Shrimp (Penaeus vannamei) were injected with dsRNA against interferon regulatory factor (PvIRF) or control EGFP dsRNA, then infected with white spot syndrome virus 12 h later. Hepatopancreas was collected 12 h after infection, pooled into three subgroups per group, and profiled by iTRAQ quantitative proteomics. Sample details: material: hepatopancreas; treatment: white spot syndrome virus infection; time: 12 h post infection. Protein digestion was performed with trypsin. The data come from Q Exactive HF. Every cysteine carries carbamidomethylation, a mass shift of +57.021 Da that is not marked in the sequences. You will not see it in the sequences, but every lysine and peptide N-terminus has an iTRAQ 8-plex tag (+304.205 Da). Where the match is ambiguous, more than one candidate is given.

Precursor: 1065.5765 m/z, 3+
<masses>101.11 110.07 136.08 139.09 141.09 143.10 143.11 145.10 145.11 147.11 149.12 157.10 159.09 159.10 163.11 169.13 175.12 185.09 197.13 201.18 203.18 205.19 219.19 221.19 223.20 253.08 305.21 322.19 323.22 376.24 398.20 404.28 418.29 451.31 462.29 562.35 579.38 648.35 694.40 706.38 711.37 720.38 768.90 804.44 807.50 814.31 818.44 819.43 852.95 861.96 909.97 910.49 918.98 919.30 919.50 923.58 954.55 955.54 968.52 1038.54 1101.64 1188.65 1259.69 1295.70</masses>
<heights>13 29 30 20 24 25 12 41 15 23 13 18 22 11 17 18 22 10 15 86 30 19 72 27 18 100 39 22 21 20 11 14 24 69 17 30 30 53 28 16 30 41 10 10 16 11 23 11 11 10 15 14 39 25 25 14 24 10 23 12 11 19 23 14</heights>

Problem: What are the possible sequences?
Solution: AKDEAGN[+0.9840]GSPVSNVASFFLDQK [high]

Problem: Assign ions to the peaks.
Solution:
451.31,y1
579.38,y2
694.40,y3
807.50,y4
954.55,y5
1101.64,y6
1188.65,y7
1259.69,y8
376.24,b1
923.58,b3
462.29,b3++
1295.70,b7
648.35,b7++
720.38,b9++
768.90,b10++
818.44,b11++
861.96,b12++
918.98,b13++
968.52,b14++
562.35,y2-NH3
711.37,b9-H2O++
852.95,b12-H2O++
909.97,b13-H2O++
1038.54,b16-H2O++
398.20,int PVSN

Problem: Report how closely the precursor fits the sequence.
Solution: The computed m/z is 1065.5747; the error is therefore +1.7 ppm.

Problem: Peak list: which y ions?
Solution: y1, y2, y3, y4, y5, y6, y7 and y8.